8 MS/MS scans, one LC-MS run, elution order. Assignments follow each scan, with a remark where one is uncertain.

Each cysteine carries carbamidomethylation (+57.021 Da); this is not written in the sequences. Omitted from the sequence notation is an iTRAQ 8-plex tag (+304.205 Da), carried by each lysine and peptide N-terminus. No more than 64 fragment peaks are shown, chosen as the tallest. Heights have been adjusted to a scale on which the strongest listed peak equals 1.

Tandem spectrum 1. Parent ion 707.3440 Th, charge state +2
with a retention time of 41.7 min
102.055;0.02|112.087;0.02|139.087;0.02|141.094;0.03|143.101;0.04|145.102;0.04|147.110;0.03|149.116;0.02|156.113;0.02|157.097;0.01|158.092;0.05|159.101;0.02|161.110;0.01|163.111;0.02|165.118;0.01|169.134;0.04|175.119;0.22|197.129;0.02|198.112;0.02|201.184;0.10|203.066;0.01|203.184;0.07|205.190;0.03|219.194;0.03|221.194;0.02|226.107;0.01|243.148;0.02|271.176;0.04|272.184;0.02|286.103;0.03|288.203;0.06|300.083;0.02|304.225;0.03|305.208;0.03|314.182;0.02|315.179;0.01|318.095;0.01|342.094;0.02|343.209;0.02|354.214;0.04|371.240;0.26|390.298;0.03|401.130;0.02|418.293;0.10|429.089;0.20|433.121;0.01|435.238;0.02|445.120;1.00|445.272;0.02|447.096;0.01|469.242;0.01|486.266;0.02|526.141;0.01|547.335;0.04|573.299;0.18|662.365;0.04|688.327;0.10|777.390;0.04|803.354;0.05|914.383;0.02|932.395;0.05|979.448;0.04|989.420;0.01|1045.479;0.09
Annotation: 102.055 -> immonium E; 112.087 -> immonium R-NH3; 158.092 -> y1-NH3; 175.119 -> y1; 271.176 -> y2-NH3; 272.184 -> y2-NH3 isotope; 288.203 -> y2; 305.208 -> tag ion; 371.240 -> y3-CH4SO; 390.298 -> a1; 418.293 -> b1; 435.238 -> y3; 486.266 -> y4-CH4SO; 547.335 -> b2; 573.299 -> y5-CH4SO; 662.365 -> b3; 688.327 -> y6-CH4SO; 777.390 -> b4; 803.354 -> y7-CH4SO; 932.395 -> y8-CH4SO; 979.448 -> b6
Putative peptide: IEDDSDM(+15.99)IR - 99%
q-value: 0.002

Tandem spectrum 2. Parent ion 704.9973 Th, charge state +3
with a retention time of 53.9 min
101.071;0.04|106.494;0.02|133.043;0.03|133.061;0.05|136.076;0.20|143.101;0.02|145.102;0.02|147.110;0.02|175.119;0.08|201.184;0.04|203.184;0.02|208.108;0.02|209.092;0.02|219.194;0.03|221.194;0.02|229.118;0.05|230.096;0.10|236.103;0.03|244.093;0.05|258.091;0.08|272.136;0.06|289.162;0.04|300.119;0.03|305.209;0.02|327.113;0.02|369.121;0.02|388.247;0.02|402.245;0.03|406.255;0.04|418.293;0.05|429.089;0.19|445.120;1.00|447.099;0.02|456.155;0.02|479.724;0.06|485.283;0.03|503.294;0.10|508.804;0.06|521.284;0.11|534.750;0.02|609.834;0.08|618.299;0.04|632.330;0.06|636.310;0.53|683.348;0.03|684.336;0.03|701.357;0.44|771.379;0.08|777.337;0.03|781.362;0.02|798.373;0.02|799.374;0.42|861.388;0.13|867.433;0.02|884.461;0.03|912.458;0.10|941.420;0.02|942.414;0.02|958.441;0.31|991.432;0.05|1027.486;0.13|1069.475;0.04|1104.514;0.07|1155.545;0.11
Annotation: no assignments
Putative peptide: unidentified

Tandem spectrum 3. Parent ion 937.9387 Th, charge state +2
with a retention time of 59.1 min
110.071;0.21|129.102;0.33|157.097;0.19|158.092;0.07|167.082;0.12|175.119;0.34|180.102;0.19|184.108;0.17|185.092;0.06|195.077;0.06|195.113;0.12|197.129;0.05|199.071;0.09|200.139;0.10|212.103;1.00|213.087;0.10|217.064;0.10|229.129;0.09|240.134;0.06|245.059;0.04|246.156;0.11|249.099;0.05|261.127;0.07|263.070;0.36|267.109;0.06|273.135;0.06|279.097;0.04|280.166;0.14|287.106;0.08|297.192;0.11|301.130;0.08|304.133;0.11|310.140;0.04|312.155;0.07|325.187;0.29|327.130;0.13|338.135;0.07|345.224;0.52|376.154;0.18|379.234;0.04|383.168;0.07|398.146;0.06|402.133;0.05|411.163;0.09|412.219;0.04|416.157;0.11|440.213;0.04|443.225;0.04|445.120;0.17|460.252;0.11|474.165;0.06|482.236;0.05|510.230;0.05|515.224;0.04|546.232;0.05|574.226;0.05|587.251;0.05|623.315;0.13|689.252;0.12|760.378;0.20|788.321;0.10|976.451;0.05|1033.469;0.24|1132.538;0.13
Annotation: no assignments
Putative peptide: no reliable match

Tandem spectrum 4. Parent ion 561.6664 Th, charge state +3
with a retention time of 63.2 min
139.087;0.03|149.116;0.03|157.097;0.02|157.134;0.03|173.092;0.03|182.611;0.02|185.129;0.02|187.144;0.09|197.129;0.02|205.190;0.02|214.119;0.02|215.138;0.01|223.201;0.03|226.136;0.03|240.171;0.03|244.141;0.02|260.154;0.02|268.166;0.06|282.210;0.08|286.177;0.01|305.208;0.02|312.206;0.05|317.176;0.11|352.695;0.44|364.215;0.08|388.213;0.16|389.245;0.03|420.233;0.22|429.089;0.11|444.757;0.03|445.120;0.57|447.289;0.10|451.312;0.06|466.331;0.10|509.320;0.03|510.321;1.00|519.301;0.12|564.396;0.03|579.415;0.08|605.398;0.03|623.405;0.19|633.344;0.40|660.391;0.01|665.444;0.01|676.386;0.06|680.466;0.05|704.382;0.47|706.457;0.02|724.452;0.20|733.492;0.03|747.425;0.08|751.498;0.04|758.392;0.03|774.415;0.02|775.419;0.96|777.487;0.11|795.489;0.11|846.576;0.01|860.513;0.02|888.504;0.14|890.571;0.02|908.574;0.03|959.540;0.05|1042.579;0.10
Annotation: no assignments
Putative peptide: unknown

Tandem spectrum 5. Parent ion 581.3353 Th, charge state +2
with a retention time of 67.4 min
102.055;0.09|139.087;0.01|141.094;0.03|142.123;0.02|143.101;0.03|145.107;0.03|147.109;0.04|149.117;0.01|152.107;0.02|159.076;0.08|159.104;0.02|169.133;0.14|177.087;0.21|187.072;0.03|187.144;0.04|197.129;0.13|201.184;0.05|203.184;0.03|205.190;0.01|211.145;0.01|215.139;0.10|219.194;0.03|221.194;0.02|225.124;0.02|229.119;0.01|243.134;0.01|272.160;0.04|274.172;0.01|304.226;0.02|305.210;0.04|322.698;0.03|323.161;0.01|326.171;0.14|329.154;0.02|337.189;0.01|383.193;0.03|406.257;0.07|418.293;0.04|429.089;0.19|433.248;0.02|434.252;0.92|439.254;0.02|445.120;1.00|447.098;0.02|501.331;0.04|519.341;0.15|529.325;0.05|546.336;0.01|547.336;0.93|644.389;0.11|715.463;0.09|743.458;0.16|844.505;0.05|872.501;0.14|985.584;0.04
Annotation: 102.055 -> immonium E; 159.076 -> y2-H2O; 169.133 -> internal-PV-CO; 177.087 -> y2; 187.144 -> internal-LT-CO; 197.129 -> internal-PV; 211.145 -> internal-LP; 215.139 -> internal-LT; 225.124 -> internal-EL-H2O; 229.119 -> internal-VE; 243.134 -> internal-EL; 272.160 -> y3-H2O; 305.210 -> tag ion; 326.171 -> internal-PVE; 406.257 -> a1; 434.252 -> b1; 439.254 -> internal-LPVE; 519.341 -> a2; 529.325 -> b2-H2O; 547.336 -> b2; 644.389 -> b3; 715.463 -> a4; 743.458 -> b4; 844.505 -> a5; 872.501 -> b5; 985.584 -> b6
Putative peptide: ELPVELTG - 90%
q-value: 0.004

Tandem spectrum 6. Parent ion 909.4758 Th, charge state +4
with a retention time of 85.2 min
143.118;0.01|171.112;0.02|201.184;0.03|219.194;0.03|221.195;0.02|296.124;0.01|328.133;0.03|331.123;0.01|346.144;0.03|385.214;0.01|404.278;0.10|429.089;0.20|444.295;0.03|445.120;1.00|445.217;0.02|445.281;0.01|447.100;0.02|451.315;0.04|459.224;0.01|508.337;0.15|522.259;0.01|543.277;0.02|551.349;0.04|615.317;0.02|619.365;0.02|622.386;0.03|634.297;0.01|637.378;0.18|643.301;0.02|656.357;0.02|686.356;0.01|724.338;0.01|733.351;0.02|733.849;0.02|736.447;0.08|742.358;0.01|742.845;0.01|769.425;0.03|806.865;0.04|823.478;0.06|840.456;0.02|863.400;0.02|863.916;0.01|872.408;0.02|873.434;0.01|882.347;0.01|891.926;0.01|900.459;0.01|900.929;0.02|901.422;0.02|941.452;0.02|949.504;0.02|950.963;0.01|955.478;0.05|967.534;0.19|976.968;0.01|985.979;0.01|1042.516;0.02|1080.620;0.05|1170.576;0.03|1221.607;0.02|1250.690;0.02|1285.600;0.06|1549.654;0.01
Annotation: 328.133 -> internal-PTM(+15.99)-H2O; 331.123 -> internal-DSQ; 346.144 -> internal-PTM(+15.99); 385.214 -> internal-VAVD; 404.278 -> b1; 451.315 -> y1; 459.224 -> internal-PTM(+15.99)I; 508.337 -> y2; 551.349 -> b2; 615.317 -> internal-PTM(+15.99)IGV; 619.365 -> y3-H2O; 622.386 -> b3; 637.378 -> y3; 736.447 -> y4; 769.425 -> b4; 823.478 -> y5; 840.456 -> b5; 955.478 -> b6; 967.534 -> y7; 1042.516 -> b7; 1080.620 -> y8; 1170.576 -> b8; 1221.607 -> b9-CH4SO; 1285.600 -> b9
Putative peptide: VFAM(+15.99)ADSQDPTM(+15.99)IGVAVDTVGILGSSVEGK - 99%
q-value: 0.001

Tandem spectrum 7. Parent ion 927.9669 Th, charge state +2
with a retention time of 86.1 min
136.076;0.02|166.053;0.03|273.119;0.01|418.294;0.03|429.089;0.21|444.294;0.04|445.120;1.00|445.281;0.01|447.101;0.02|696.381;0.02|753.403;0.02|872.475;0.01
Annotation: 136.076 -> immonium Y; 166.053 -> y1; 418.294 -> b1; 696.381 -> b3; 753.403 -> b4
Putative peptide: LYDGFQYLTNGIM(+15.99) - 90%
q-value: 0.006

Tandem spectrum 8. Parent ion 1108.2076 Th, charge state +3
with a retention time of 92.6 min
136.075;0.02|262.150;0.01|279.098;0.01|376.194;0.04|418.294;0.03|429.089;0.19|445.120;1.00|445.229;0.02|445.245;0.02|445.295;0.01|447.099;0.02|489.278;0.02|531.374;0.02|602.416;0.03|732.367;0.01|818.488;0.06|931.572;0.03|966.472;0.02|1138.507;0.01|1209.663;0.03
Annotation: 136.075 -> immonium Y; 262.150 -> y2; 376.194 -> y3; 418.294 -> b1; 489.278 -> y4; 531.374 -> b2; 602.416 -> b3; 732.367 -> y6; 818.488 -> b5; 931.572 -> b6; 966.472 -> y8; 1138.507 -> y10; 1209.663 -> b8
Putative peptide: LLASEIYDILQSSNM(+15.99)ADGDSFNEINSR - 90%
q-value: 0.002

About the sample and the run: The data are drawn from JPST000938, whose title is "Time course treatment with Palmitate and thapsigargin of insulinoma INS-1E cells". The origin of the sample is Rattus rattus. Rat INS-1E insulinoma cells were treated with palmitate or thapsigargin over a time course (0, 4, 16, 24 h) in biological duplicate, each set labelled with iTRAQ 8-plex. The study maps the beta-cell proteome response to lipotoxicity and ER stress. Sample conditions: material: INS-1E insulinoma cells; strain: INS-1E. The peptides come from proteins digested with trypsin. Instrument used: LTQ Orbitrap Velos. Fragmentation used: HCD.